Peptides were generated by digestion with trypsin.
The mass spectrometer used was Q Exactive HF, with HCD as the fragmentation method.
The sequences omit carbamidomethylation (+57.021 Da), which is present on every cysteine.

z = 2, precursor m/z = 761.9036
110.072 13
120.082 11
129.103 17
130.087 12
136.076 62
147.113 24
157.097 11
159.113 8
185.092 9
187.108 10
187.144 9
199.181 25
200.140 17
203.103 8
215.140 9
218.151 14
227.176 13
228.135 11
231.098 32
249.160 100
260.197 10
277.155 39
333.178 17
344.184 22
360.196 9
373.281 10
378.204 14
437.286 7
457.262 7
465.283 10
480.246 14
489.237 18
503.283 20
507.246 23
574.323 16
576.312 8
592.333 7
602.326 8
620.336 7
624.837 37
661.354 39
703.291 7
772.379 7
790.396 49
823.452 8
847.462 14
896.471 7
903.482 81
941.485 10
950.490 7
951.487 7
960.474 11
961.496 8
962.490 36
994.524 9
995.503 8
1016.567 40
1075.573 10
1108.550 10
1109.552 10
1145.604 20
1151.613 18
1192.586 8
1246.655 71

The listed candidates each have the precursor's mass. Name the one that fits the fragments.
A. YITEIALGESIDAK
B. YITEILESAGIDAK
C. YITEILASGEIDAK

B.

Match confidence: near certain
Matched peaks: {"249.160": "a2+", "903.482": "y9+", "1246.655": "y12+", "136.076": "immonium Y", "790.396": "y8+", "1016.567": "y10+", "661.354": "y7+", "277.155": "b2+", "231.098": "int(TE)", "199.181": "int(IL-CO)", "147.113": "y1+", "507.246": "b4+", "344.184": "int(ITE)", "1145.604": "y11+", "503.283": "y5+", "489.237": "b4-H2O+", "333.178": "y3+", "200.140": "y2-H2O+", "129.103": "y1-H2O+", "574.323": "y6+", "378.204": "b3+", "218.151": "y2+", "227.176": "int(IL)", "130.087": "y1-NH3+", "360.196": "b3-H2O+", "187.144": "int(IT-CO)", "215.140": "int(IT)", "203.103": "int(TE-CO)", "602.326": "b5-H2O+", "772.379": "y8-H2O+", "592.333": "a5+", "620.336": "b5+"}